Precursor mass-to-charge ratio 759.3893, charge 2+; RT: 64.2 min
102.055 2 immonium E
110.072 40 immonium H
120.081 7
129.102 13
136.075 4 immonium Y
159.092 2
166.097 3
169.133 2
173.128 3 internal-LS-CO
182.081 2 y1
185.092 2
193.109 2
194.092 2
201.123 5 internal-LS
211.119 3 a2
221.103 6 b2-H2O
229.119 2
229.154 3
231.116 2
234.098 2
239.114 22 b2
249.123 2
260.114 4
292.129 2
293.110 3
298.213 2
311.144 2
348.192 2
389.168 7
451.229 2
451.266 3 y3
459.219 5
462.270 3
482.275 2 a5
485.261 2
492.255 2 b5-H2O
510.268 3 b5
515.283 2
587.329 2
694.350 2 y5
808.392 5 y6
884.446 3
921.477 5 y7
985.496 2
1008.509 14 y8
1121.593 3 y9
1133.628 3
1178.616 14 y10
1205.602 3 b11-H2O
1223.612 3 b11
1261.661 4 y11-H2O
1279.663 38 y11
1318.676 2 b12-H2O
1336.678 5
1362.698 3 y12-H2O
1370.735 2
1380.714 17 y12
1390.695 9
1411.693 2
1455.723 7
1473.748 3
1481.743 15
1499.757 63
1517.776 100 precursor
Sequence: HTTGLSLNNERLY
Match probability: 99%
Chemical formula: C65H104N20O22; Error: +0.4 ppm; Share of listed intensity explained: 62%; Backbone bonds with an ion: 11 of 12; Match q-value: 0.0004; Protein match: Microsomal triglyceride transfer protein large subunit (Mttp, O08601); Order taken from the database: N9-E10

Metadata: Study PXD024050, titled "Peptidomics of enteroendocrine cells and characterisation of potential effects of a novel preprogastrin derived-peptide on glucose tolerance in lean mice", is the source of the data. This one is from Mus musculus. Measurement was carried out with no protease digestion. Acquisition was done on Q Exactive.